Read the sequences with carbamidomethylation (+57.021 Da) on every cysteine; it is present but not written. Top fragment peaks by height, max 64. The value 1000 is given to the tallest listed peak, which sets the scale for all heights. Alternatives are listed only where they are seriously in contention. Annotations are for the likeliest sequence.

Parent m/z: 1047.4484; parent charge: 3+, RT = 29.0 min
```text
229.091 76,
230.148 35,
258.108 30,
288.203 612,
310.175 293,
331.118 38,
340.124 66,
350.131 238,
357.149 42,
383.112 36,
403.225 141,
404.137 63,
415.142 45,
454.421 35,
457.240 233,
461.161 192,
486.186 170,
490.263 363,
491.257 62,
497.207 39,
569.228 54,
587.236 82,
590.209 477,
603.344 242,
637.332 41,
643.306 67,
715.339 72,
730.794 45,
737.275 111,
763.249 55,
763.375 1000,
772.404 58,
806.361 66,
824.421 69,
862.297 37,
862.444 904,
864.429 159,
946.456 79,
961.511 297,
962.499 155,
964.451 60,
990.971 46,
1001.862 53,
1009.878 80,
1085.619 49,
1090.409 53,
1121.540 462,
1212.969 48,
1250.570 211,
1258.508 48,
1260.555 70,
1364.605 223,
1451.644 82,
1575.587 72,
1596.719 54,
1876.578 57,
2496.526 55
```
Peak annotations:
| m/z | ion |
|---|---|
| 229.091 | b2 |
| 230.148 | TK internal |
| 258.108 | QE internal |
| 288.203 | y2 |
| 340.124 | b3-NH3 |
| 357.149 | b3 |
| 403.225 | y3 |
| 404.137 | SDNS internal |
| 415.142 | PSDD internal |
| 486.186 | b4 |
| 490.263 | y4 |
| 569.228 | b5-H2O |
| 587.236 | b5 |
| 603.344 | y5 |
| 715.339 | b6 |
| 763.375 | y6 |
| 862.444 | y7 |
| 961.511 | y8 |
| 1009.878 | b18(2+) |
| 1121.540 | y9 |
| 1212.969 | y21(2+) |
| 1250.570 | y10 |
| 1258.508 | b11 |
| 1364.605 | y11 |
| 1451.644 | y12 |
Best match: NNQETKPSDDENSDNSNECVVCLSDLR isolated at M+1 (80%); else NNQETKPSDDEN(+0.98)SDNSNECVVCLSDLR (5%)
A deamidated peptide is hard to tell from a heavier isotope of the unmodified one.
Measured neutral mass: 3139.323 Da (M+1 peak)

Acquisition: Origin (species): Homo sapiens. Conditions of this sample: run type: fraction series; strain: MHCC97H; material: cells; health: hepatocellular carcinoma; method: Q Exactive, data-dependent LC-MS/MS; fraction: fraction 19. Fragmentation = HCD.